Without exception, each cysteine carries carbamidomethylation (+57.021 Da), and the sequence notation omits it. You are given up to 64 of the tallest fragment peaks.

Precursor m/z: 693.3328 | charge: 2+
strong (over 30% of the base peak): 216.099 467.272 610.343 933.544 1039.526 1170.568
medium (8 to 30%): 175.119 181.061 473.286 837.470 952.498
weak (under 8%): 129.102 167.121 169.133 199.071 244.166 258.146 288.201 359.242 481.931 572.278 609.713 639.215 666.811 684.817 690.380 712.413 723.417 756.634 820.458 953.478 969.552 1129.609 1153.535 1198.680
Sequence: SQMSDNLHNAIR (99%)
PTMs: none
Precursor mass error: -0.5 ppm
Explained intensity: 70%
Bonds covered: 10 of 11
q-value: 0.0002
Precursor neutral mass: 1384.651 Da
Order taken from the database: S1-Q2
Fragment annotation: y(1) = 175.12; b(2)-NH3 = 199.07; b(2) = 216.10; y(2) = 288.20; y(3) = 359.24; y(4) = 473.29; y(5) = 610.34; parent-NH3++ = 684.82; y(6) = 723.42; y(7) = 837.47; y(8) = 952.50; y(9) = 1039.53; y(10)-NH3 = 1153.54; y(10) = 1170.57

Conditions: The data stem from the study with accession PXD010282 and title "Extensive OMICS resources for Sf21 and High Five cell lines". Species in the dataset: Spodoptera frugiperda and Trichoplusia ni. Sample details: strain: High Five; material: cells; extract: tryptic peptides, high pH reversed-phase prefractionated; method: MaxQuant Andromeda peak list, HCD FTMS. Proteins were proteolysed with trypsin. Peaks come from MaxQuant's processed lists, in which most multiply charged fragments are given as 1+.